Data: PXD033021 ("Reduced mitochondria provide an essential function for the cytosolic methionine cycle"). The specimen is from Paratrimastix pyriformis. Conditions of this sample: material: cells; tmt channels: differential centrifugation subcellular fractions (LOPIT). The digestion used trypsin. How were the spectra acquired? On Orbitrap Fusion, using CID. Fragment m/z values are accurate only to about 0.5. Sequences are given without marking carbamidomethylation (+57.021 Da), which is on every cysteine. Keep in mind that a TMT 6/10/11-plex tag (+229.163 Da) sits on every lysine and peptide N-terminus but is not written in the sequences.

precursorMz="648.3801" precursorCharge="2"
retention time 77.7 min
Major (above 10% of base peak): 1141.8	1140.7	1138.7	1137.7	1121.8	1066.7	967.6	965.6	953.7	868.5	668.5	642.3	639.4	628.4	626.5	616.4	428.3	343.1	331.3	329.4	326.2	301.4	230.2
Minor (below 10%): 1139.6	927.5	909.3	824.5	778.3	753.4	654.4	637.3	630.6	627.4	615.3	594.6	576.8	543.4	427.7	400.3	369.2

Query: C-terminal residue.
R (arginine).

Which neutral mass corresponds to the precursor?
Evaluating 2 × (m/z − 1.00728) gives 1294.746 Da.

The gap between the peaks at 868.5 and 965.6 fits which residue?
The gap is 97.1, which matches proline (P), residue mass 97.1.

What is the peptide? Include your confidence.
TPAELSVPPR [probable]

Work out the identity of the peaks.
331.3 [b1], 369.2 [y3], 400.3 [a2], 428.3 [b2], 628.4 [b4], 639.4 [p-18^2], 668.5 [y6], 868.5 [y8], 927.5 [b7], 965.6 [y9], 1121.8 [b9]

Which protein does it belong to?
Uncharacterized protein (PAPYR_1968, A0ABQ8UVK9), residues 686 to 695.

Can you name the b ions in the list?
b1, b2, b4, b7 and b9.

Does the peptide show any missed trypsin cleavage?
No.

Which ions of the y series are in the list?
y3, y6, y8 and y9.